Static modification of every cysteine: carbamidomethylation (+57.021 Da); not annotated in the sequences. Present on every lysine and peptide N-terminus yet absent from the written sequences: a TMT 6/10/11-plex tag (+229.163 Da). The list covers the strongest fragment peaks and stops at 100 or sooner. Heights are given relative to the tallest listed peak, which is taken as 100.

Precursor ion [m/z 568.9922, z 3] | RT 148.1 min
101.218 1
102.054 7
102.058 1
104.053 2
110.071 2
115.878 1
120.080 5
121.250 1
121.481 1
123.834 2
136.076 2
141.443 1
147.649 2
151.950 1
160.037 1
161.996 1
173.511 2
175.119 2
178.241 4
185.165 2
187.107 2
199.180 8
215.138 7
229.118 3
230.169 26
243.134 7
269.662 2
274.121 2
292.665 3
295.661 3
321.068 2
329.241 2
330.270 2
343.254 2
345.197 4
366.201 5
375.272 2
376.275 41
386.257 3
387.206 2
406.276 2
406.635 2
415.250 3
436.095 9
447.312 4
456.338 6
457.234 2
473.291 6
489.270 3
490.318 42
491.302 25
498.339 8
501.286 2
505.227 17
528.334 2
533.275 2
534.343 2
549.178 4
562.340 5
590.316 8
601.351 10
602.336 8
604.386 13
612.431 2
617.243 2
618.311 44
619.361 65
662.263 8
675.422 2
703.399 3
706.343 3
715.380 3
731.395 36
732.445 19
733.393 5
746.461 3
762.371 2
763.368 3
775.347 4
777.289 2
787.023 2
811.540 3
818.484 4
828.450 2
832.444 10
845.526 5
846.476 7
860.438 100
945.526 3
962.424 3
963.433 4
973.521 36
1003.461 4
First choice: DCLLELIENK (0.99)
Chemical formula: C69[13C]8H131N15[15N]2O23S
Precursor mass error: +0.8 ppm
Matched intensity: 68%
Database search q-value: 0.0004
From protein: Queuosine 5'-phosphate N-glycosylase/hydrolase (C9orf64, A0ABI7WK26)
Residues: 291-300
Organism: Felis catus
Residues whose order the peaks leave open: none
Explained peaks: 102.05 -> E immonium, 215.14 -> internal-LE-CO, 230.17 -> cleaved tag, 243.13 -> internal-LE, 274.12 -> internal-CL, 345.20 -> b1, 376.28 -> y1, 387.21 -> internal-CLL, 473.29 -> y2-NH3, 490.32 -> y2, 505.23 -> b2, 590.32 -> a3, 601.35 -> y3-H2O, 602.34 -> y3-NH3, 618.31 -> b3, 619.36 -> y3, 703.40 -> a4, 731.40 -> b4, 732.45 -> y4, 832.44 -> a5, 845.53 -> y5, 860.44 -> b5, 945.53 -> a6, 973.52 -> b6

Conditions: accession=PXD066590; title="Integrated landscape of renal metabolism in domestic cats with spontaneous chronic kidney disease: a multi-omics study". Species: Felis catus. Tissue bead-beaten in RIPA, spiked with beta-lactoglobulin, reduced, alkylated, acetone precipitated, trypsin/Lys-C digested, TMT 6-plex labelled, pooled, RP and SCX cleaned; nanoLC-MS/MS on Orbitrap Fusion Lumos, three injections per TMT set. Sample conditions: material: kidney medulla. Enzymatic digestion was performed using trypsin. MS used: Orbitrap Fusion Lumos.